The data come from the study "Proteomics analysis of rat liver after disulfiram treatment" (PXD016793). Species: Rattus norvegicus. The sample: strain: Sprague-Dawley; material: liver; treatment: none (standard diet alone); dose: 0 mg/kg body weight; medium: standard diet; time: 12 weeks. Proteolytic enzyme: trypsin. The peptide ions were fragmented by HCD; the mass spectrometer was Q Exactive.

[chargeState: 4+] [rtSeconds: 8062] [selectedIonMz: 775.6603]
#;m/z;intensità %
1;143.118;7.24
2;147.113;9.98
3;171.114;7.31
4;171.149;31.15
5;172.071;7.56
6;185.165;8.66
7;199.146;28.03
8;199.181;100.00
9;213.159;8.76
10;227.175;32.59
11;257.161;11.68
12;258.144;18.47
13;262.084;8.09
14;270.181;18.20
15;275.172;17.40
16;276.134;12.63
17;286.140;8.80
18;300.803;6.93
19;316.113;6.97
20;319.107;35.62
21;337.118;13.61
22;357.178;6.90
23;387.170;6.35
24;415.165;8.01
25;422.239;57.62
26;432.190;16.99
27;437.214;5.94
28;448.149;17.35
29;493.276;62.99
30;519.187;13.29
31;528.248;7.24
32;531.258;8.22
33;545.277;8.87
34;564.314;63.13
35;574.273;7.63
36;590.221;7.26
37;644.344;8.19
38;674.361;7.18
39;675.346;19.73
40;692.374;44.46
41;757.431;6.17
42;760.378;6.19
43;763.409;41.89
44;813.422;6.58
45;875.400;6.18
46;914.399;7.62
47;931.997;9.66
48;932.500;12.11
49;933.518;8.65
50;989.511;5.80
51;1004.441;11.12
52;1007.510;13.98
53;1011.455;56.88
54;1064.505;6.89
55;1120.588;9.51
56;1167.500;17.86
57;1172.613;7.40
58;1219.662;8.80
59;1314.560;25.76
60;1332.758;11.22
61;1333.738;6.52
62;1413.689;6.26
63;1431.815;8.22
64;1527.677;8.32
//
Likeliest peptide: LLGNM(ox)IVIVLGHHLGKEFTPC(triox)AQAAFQK (low, 40%)
Measured neutral mass: 3098.612 Da
Assignments:
143.118: LG-CO internal
147.113: y1
171.114: LG internal
172.071: GN internal
185.165: IV-CO internal
199.181: a2
213.159: IV internal
227.175: b2
257.161: y2-H2O
258.144: y2-NH3
262.084: NM(ox) internal
270.181: VLG internal
275.172: y2
276.134: FQ internal
319.107: GNM(ox) internal
422.239: y3
432.190: LGNM(ox) internal
448.149: PC(triox)AQ internal
493.276: y4
519.187: PC(triox)AQA internal
528.248: b5-NH3
545.277: b5
564.314: y5
590.221: PC(triox)AQAA internal
675.346: y6-NH3
692.374: y6
757.431: b7
763.409: y7
914.399: y8
1011.455: y9